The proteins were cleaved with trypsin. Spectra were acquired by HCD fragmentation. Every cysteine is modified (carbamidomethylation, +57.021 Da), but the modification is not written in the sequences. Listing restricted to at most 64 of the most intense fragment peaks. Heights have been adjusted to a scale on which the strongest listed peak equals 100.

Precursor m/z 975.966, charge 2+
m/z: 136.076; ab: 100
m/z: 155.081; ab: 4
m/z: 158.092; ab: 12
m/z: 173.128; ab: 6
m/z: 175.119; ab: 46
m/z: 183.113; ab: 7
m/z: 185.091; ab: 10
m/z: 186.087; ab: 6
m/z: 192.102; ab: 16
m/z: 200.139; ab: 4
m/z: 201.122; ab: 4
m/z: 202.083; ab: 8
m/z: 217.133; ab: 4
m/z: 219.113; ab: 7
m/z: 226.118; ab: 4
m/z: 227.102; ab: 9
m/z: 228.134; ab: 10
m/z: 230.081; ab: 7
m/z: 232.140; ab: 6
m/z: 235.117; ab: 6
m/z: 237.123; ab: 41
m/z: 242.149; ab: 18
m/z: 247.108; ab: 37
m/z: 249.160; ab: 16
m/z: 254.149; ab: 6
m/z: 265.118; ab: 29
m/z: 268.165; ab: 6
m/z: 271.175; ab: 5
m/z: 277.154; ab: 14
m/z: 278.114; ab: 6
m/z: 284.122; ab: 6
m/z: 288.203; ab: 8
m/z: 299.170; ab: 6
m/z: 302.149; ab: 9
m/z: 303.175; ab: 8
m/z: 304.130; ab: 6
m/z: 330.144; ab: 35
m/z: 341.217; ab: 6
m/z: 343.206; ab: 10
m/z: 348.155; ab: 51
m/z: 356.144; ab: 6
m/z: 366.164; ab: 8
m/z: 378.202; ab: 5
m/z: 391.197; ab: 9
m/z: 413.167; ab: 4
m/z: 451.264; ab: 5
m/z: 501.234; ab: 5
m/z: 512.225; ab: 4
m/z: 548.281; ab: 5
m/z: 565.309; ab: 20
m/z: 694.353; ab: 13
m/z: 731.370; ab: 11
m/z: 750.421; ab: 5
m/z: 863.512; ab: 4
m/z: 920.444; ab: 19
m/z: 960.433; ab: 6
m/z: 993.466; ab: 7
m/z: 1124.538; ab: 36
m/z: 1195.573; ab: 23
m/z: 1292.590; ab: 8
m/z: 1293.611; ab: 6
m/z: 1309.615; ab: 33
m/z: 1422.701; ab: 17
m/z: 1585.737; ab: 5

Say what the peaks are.
| m/z | ion |
|---|---|
| 136.08 | immonium Y |
| 155.08 | GP internal |
| 158.09 | y1-NH3+ |
| 175.12 | y1+ |
| 186.09 | NA internal |
| 200.14 | LN-CO internal |
| 219.11 | AF internal |
| 227.10 | PE internal |
| 228.13 | LN internal |
| 237.12 | a2+ |
| 247.11 | b2-H2O+ |
| 249.16 | YL-CO internal |
| 265.12 | b2+ |
| 271.18 | y2-NH3+ |
| 277.15 | YL internal |
| 278.11 | NY internal |
| 284.12 | GPE internal |
| 288.20 | y2+ |
| 299.17 | LNA internal |
| 302.15 | FGP internal |
| 348.16 | b3-H2O+ |
| 356.14 | PEE internal |
| 366.16 | b3+ |
| 378.20 | TYL internal |
| 391.20 | YLN internal |
| 413.17 | GPEE internal |
| 451.26 | y3+ |
| 548.28 | y4-NH3+ |
| 565.31 | y4+ |
| 694.35 | y5+ |
| 920.44 | y7+ |
| 960.43 | y8-NH3+ |
| 1124.54 | y9+ |
| 1195.57 | y10+ |
| 1292.59 | y11-NH3+ |
| 1309.62 | y11+ |
| 1422.70 | y12+ |

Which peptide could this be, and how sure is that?
1) YTTYLNAFGPEENYLR (very high)

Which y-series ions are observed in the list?
y1, y2, y3, y4, y5, y7, y9, y10, y11 and y12.

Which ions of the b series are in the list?
b2 and b3.